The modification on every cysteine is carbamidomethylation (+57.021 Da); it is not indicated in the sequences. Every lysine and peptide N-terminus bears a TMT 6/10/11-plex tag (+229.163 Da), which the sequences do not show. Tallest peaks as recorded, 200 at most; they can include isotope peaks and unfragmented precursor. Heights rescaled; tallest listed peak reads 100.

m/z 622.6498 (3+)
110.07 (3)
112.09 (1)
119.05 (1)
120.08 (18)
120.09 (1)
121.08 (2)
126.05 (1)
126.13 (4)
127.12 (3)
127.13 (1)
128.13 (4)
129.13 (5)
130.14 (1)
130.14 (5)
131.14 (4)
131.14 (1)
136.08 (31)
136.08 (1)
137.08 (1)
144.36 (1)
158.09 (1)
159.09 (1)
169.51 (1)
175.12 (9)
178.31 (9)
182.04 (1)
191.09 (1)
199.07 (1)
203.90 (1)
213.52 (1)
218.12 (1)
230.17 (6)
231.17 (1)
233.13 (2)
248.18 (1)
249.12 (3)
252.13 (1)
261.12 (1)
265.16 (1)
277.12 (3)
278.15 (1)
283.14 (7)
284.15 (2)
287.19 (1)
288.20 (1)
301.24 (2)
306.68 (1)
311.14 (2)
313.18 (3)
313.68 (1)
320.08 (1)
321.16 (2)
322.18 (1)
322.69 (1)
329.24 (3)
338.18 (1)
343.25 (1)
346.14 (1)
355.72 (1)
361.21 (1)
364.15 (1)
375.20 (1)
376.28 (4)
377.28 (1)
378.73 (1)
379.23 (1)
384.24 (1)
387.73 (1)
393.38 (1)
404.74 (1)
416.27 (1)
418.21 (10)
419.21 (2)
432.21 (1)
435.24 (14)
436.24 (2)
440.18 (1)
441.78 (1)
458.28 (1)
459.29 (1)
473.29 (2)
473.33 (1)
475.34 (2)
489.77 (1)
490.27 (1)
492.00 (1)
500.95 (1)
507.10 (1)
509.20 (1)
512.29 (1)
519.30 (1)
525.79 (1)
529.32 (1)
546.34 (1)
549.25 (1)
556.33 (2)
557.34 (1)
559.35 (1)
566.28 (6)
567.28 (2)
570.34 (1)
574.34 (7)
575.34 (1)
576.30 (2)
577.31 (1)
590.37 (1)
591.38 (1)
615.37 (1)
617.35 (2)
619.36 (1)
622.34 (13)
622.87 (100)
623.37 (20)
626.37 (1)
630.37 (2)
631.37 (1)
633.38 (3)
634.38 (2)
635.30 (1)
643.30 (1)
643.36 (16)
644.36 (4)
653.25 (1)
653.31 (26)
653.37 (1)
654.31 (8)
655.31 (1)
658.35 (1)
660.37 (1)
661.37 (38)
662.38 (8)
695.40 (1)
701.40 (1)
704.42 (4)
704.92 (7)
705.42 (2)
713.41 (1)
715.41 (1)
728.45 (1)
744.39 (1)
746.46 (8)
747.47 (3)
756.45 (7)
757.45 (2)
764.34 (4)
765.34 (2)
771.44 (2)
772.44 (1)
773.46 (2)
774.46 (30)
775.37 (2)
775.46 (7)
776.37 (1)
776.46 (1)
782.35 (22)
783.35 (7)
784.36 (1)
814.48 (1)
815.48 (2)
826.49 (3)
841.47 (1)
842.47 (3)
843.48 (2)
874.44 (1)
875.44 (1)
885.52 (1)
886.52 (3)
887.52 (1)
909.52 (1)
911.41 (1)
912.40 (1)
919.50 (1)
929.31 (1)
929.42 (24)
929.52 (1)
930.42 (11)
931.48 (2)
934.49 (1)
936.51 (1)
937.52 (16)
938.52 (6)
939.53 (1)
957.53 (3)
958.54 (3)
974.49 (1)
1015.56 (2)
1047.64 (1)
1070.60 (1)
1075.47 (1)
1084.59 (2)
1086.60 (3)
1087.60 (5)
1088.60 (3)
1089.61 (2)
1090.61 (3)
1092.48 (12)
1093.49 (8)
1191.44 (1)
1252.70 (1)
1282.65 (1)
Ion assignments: y1 +R 175.12 | y2 +Y 338.18 | y3 +P 435.24 | y3++ 218.12 | y4 +M 566.28 | y5 +S 653.31 | y6 +E 782.35 | y7 +F 929.42 | y8 +Y 1092.48 | b1 +V 329.24 | b2 +S 416.27 | b3 +G 473.29 | b4 +T 574.34 | b5 +S 661.37 | b6 +I 774.46 | b7 +Y 937.52 | b8 +F 1084.59 | y1-NH3 158.09 | y2-NH3 321.16 | y3-NH3 418.21 | y4-NH3 549.25 | y5-H2O 635.30 | y6-H2O 764.34 | y7-H2O 911.41 | b4-H2O 556.33 | b5-H2O 643.36 | b6-H2O 756.45 | b10-H2O 1282.65 | a1 301.24 | a4 546.34 | a5 633.38 | a6 746.46 | a7 909.52 | PY-CO internal 233.13 | FE-CO internal 249.12 | PY internal 261.12 | FE internal 277.12 | YF-CO internal 283.14 | YF internal 311.14 | FES-H2O internal 346.14 | FES internal 364.15 | YFE internal 440.18 | immonium R-NH3 112.09 | immonium F 120.08 | immonium Y 136.08 | cleaved tag 230.17 | reporter 126.13 | reporter 127.12 | reporter 127.13 | reporter 128.13 | reporter 129.13 | reporter 130.14 | reporter 130.14 | reporter 131.14 | reporter 131.14 | immonium F 13C 121.08 | immonium Y 13C 137.08 | cleaved tag 13C 231.17 | YF-CO internal 13C 284.15 | y3-NH3 13C 419.21 | y3 13C 436.24 | b4-H2O 13C 557.34 | y4 13C 567.28 | b4 13C 575.34 | a5 13C 634.38 | b5-H2O 13C 644.36 | y5 13C 654.31 | y5 13C2 655.31 | b5 13C 662.38 | a6 13C 747.47 | b6-H2O 13C 757.45 | y6-H2O 13C 765.34 | b6 13C 775.46 | b6 13C2 776.46 | y6 13C 783.35 | y6 13C2 784.36 | y7-H2O 13C 912.40 | y7 13C 930.42 | b7 13C 938.52 | b7 13C2 939.53 | y8 13C 1093.49
Call: VSGTSIYFESMPYR, 99%
Elemental formula: C82[13C]4H129N18[15N]O25S
Share of listed intensity explained: 61%
Bond coverage: 13 of 13
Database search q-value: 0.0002
Observed mass: 1864.928 Da

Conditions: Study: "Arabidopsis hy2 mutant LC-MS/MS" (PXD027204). Species sampled: Arabidopsis thaliana. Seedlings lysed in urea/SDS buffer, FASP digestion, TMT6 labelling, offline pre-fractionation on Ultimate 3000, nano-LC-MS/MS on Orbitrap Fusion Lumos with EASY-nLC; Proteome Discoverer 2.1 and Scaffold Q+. Conditions of this sample: strain: Col-4; material: seedlings; genotype: wild type; medium: half-strength Murashige and Skoog, 1% sucrose, agar; fraction: 5. Digest: trypsin. Precursors were fragmented using HCD; instrument: Orbitrap Fusion Lumos.